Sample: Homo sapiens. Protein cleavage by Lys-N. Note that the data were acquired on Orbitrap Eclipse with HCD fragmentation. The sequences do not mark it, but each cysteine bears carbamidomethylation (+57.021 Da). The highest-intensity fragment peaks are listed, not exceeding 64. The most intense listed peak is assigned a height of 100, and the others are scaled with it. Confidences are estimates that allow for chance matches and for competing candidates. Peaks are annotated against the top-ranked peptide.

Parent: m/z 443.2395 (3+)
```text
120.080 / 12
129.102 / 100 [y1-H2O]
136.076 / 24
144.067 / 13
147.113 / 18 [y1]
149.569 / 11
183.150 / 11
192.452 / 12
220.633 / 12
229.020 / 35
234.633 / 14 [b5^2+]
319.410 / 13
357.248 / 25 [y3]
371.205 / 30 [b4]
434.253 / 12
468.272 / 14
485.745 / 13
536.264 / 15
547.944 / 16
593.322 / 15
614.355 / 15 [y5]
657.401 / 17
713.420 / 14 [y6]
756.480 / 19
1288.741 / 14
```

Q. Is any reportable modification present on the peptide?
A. Yes. To report: oxidation on M6.

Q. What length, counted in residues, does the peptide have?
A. It has 12 residues.

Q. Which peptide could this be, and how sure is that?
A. {"KGQGPM[Oxidation]VQEPLK": 0.99}